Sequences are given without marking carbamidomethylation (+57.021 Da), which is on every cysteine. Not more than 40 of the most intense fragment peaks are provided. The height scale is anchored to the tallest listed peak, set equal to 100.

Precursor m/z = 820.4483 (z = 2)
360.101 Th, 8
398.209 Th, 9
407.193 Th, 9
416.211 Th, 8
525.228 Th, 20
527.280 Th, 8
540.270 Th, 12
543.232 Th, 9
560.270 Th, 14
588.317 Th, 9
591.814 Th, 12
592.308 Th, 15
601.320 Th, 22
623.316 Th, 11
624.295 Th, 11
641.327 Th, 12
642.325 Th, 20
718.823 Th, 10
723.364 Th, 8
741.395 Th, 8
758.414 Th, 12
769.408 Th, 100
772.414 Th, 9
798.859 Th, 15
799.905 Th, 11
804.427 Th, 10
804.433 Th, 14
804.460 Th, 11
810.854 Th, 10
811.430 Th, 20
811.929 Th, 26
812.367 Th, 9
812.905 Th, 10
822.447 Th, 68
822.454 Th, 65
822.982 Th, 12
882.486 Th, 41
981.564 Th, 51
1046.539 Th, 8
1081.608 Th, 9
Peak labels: 601.320 (y5) | 769.408 (y7) | 882.486 (y8) | 981.564 (y9) | 560.270 (b6) | 758.414 (b8) | 543.232 (b6-NH3) | 641.327 (b7-H2O) | 811.929 (prec-NH3++)
Interpretation: TAANTTVVLPAPVEEK
Estimated confidence: 90%
Lower-ranked matches: -
Modified residues: none; Chemical formula: C72H122N18O25; Calculated mass: 1638.8829 Da; Intensity explained: 39%; Bonds covered: 5 of 15; Precursor neutral mass: 1638.882 Da

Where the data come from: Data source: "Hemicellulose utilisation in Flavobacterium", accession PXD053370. The sample material stems from Flavobacterium sp. F52. Conditions of this sample: strain: DSM2064 (UW101); material: whole cells; medium: minimal A medium with xyloglucan. Protein cleavage by trypsin. Instrument of acquisition: Orbitrap Fusion.